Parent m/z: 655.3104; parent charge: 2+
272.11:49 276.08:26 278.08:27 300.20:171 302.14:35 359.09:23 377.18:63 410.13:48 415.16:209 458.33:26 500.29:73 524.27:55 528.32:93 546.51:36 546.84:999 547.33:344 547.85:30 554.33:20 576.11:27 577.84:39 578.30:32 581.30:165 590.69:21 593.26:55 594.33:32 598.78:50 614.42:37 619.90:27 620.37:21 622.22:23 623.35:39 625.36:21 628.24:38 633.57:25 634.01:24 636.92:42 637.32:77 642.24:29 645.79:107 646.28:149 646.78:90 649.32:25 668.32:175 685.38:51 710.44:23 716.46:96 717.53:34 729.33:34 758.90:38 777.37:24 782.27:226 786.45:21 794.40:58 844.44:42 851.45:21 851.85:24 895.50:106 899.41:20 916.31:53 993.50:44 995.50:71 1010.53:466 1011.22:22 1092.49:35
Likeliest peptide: LWDLNSGM(+15.99)TTR
Confidence: near certain
Modifications: oxidation on M8 | Formula: C55H88N16O19S | Precursor error: -5.3 ppm | Matched intensity: 42% | Cleavages seen: 8 of 10 | Protein match: Guanine nucleotide-binding protein subunit beta-like protein (AB1Y20_019284, A0AB34JS27) | Protein positions: 88-98 | Precursor neutral mass: 1308.606 Da | Residues whose order the peaks leave open: T9-R11
Assigned peaks: a2 (272.11), b2 (300.20), y3 (377.18), b3 (415.16), a4 (500.29), y4 (524.27), b4 (528.32), y5 (581.30), y10^2+ (598.78), b5-NH3 (625.36), precursor-H2O^2+ (646.28), y6 (668.32), b6 (729.33), y7 (782.27), b7 (786.45), y8 (895.50), y9-NH3 (993.50), y9 (1010.53)

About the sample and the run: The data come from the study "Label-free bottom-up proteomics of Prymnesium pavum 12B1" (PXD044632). Species: Prymnesium parvum. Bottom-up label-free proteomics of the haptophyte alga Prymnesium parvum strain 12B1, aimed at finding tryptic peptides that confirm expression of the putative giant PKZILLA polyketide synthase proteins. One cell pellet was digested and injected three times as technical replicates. The sample: strain: 12B1; material: lyophilized cell pellet; extract: tryptic peptides (urea/SDS lysate). Enzymatic digestion was performed using trypsin. Acquisition details: instrument Orbitrap Fusion, fragmentation CID. The fragment scans are low resolution (about ±0.5 m/z).